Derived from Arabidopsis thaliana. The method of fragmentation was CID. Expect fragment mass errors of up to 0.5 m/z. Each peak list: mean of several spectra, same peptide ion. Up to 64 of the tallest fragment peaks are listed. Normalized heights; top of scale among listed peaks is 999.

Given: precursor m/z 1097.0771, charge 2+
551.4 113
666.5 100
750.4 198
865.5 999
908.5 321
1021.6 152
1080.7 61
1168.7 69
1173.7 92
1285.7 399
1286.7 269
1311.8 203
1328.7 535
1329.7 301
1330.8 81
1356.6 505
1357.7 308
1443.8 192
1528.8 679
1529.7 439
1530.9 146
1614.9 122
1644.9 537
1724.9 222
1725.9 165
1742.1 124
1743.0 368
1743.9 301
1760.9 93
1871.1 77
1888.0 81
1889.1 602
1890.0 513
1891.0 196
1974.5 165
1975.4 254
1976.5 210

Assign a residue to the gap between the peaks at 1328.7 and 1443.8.
The gap equals 115.1 and corresponds to aspartate (D), which has a residue mass of 115.0.

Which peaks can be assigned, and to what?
[(750.4, "b4"), (865.5, "b5"), (908.5, "y6"), (1021.6, "y7"), (1168.7, "y8"), (1285.7, "b8"), (1286.7, "b8 13C"), (1311.8, "y9-17"), (1328.7, "y9"), (1329.7, "y9 13C"), (1356.6, "b9"), (1357.7, "b9 13C"), (1443.8, "y10"), (1528.8, "b11"), (1529.7, "b11 13C"), (1724.9, "b13-18 or y13-17"), (1743.0, "b13"), (1743.9, "b13 13C")]

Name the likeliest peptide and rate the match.
1. [iTRAQ8plex]-FQGLDC[Carbamidomethyl]FLAGDDVK[iTRAQ8plex] (confidence 0.99)

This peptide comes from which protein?
Haloacid dehalogenase-like hydrolase domain-containing protein At4g39970 (At4g39970, Q680K2), residues 218 to 231.

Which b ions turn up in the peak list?
b4, b5, b8, b9, b11 and b13.

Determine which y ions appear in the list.
y6, y7, y8, y9 and y10.